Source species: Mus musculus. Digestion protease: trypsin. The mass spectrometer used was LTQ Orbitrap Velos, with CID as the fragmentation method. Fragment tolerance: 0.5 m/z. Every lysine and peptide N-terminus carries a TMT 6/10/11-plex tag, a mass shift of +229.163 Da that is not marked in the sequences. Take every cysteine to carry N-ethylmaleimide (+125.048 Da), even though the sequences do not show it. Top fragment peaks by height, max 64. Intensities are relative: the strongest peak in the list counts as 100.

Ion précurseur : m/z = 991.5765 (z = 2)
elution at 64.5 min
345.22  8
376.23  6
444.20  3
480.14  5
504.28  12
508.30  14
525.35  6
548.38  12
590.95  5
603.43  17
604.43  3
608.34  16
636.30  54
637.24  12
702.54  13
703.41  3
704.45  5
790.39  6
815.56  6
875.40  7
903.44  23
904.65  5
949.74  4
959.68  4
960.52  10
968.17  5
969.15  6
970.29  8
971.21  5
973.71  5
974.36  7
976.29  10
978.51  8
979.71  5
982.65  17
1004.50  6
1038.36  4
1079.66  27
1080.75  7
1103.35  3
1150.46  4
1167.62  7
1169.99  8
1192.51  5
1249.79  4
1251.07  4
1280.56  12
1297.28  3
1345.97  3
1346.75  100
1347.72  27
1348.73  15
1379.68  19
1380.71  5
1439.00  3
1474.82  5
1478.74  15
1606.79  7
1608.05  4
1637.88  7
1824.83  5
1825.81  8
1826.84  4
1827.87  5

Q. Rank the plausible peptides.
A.
  DYQPGITYIVVQK - 99%

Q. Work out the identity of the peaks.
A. 345.22 -> b(1), 376.23 -> y(1), 480.14 -> a(2), 504.28 -> y(2), 508.30 -> b(2), 603.43 -> y(3), 604.43 -> y(3) M+1, 608.34 -> a(3), 636.30 -> b(3), 637.24 -> b(3) M+1, 702.54 -> y(4), 703.41 -> y(4) M+1, 790.39 -> b(5), 815.56 -> y(5), 875.40 -> a(6), 903.44 -> b(6), 978.51 -> y(6), 982.65 -> p-H2O++, 1004.50 -> b(7), 1079.66 -> y(7), 1080.75 -> y(7) M+1, 1150.46 -> b(8)-NH3, 1167.62 -> b(8), 1249.79 -> y(9), 1280.56 -> b(9), 1346.75 -> y(10), 1347.72 -> y(10) M+1, 1379.68 -> b(10), 1380.71 -> b(10) M+1, 1474.82 -> y(11), 1478.74 -> b(11), 1606.79 -> b(12), 1637.88 -> y(12)

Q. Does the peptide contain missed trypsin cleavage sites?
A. Zero.